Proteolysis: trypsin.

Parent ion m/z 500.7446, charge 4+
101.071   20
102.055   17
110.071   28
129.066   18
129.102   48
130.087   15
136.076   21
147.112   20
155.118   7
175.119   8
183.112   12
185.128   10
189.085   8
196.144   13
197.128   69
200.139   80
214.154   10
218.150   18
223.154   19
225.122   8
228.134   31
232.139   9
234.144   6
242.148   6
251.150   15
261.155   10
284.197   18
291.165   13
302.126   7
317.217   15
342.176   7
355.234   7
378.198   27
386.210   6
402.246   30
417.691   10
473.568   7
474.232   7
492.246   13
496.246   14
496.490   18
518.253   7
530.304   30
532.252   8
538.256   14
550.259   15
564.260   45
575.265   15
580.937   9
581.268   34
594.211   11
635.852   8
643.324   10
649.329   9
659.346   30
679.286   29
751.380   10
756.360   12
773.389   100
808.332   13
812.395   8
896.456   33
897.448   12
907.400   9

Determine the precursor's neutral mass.
With 1.00728 as the proton mass, (m/z − 1.00728) × 4 = 1998.949 Da.

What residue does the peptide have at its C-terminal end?
K, that is, lysine.

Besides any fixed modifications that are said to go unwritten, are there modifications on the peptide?
Yes; deamidation on N12.

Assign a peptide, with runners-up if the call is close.
QIQESEHIKVEN[Deamidated]GESGSK
Confidence: 99%

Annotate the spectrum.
{"101.071": "a1", "102.055": "imm(E)", "110.071": "imm(H)", "129.102": "y1-H2O", "130.087": "y1-NH3", "147.112": "y1", "214.154": "a2", "225.122": "b2-NH3", "234.144": "y2", "242.148": "b2", "291.165": "y3", "378.198": "y4", "417.691": "b7-H2O^2", "474.232": "b8-H2O^2", "496.246": "parent-H2O^4", "496.490": "parent-NH3^4", "518.253": "y10^2", "564.260": "y6", "643.324": "y12^2", "679.286": "y7", "808.332": "y8", "907.400": "y9"}

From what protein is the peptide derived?
Myosin light chain kinase, smooth muscle (Mylk, Q6PDN3), residues 1299 to 1316.

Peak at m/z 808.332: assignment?
Peak m/z 808.332 -> y8: the last 8 residues (ENGESGSK), charge 1+.